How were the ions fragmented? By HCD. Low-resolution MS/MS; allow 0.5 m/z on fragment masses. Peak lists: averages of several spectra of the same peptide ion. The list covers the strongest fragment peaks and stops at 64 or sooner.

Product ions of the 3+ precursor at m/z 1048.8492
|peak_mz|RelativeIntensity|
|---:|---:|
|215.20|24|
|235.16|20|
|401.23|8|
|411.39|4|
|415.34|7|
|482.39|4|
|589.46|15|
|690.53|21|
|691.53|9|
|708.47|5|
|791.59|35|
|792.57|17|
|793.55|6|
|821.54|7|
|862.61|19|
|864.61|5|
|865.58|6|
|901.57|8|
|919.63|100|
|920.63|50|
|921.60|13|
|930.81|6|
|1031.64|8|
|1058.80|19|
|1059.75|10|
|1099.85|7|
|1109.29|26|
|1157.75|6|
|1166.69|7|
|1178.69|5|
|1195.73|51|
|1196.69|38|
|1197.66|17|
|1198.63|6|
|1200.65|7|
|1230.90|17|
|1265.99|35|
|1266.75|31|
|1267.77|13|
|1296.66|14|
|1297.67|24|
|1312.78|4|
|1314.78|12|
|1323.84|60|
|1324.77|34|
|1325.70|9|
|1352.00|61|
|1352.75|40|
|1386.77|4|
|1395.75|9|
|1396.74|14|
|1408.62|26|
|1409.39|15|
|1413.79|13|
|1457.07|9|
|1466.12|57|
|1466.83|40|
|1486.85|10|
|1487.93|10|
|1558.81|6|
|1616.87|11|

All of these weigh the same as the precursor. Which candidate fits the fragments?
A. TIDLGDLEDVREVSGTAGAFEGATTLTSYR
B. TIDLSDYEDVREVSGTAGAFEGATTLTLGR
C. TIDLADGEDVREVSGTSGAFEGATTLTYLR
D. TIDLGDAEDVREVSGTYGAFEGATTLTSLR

Choose D, TIDLGDAEDVREVSGTYGAFEGATTLTSLR. Count of matched b and y ions: 5 for A, 6 for B, 11 for C and 18 for D.

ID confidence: very high, 99%
Fragment matches: 919.63 [y9]; 1352.00 [y26++]; 1323.84 [y13]; 1466.12 [y28++]; 1195.73 [y11]; 920.63 [y9 13C]; 1196.69 [y11 13C]; 1265.99 [y24++]; 791.59 [y7]; 1324.77 [y13 13C]; 1266.75 [y12]; 1408.62 [y27++]; 215.20 [b2]; 1297.67 [b12-NH3]; 690.53 [y6]; 1058.80 [y20++]; 862.61 [y8]; 792.57 [y7 13C]; 589.46 [y5]; 1296.66 [b12-H2O]; 1396.74 [b13-NH3]; 1267.77 [y12 13C]; 1413.79 [b13]; 1314.78 [b12]; 1487.93 [y14 13C]; 1486.85 [y14]; 1395.75 [b13-H2O]; 691.53 [y6 13C]; 901.57 [y9-H2O or y26+++]; 1031.64 [y10-NH3]; 415.34 [a4]; 1178.69 [y11-NH3]; 482.39 [b5-H2O]